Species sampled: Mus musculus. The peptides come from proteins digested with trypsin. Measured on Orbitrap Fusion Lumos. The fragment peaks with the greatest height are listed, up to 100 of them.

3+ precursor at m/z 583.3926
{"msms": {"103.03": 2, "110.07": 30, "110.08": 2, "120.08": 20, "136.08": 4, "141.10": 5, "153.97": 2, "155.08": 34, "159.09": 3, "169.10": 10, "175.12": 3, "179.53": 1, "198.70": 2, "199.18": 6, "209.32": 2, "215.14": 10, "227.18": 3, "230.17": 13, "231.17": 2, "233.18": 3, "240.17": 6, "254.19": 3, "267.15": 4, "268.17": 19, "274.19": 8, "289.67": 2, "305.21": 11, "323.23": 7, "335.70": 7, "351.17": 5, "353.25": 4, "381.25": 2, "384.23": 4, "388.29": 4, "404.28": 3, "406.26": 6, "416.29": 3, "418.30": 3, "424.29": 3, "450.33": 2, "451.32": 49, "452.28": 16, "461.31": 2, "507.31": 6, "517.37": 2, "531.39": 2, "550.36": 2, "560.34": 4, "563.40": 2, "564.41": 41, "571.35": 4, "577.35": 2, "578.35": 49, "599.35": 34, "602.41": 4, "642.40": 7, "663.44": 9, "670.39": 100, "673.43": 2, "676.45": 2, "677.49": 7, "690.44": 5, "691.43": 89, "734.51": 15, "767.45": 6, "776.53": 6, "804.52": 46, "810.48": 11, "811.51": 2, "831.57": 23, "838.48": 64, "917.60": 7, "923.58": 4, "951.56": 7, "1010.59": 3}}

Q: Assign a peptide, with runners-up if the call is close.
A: [TMTpro]-TTALLLPGIIK[TMTpro]
ID confidence: very high

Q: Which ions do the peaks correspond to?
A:
b4 691.43
y1 451.32
b3 578.35
b5 804.52
y2 564.41
int PG 155.08
y5 831.57
int LPG 268.17
y4 734.51
intact tag 305.21
y10-NH3++ 663.44
b6 917.60
y3 677.49
b2 507.31
b1 406.26
a5 776.53
int LL-CO 199.18
b3-H2O 560.34
int LL 227.18
y5++ 416.29
a3 550.36
b4-H2O 673.43
int LLPG 381.25

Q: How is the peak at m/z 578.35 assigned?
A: It is b3 at m/z 578.35: the first 3 residues (TTA), charge 1+.